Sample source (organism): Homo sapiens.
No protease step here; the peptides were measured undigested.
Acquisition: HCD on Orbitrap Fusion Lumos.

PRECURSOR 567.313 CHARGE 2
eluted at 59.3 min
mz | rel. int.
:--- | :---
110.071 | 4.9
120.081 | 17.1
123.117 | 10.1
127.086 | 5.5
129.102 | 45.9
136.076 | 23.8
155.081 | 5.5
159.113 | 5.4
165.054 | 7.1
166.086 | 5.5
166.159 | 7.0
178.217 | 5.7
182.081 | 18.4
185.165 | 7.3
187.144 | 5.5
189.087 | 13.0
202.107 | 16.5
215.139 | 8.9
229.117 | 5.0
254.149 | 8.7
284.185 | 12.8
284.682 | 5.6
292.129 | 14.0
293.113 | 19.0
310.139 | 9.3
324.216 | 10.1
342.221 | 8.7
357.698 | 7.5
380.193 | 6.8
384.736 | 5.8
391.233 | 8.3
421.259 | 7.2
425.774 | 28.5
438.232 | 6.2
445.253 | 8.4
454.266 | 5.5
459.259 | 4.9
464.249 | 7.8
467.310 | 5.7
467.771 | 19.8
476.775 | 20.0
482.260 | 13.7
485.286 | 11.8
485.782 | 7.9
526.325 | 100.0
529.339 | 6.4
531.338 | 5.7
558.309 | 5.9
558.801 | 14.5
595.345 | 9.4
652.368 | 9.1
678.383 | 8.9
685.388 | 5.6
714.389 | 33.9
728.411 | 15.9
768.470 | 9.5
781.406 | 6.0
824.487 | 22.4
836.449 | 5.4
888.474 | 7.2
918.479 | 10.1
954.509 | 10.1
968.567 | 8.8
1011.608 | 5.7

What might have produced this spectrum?
[Gln->pyro-Glu]-QLKELTKQY
P(correct): 99%

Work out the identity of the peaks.
182.081 y(1)
310.139 y(2)
438.232 y(3)
652.368 y(5)
781.406 y(6)
482.260 b(4)
595.345 b(5)
824.487 b(7)
476.775 b(8)++
292.129 y(2)-H2O
293.113 y(2)-NH3
464.249 b(4)-H2O
678.383 b(6)-H2O
467.771 b(8)-H2O++
454.266 a(4)
558.309 prec-H2O++
558.801 prec-NH3++
136.076 Imm-Y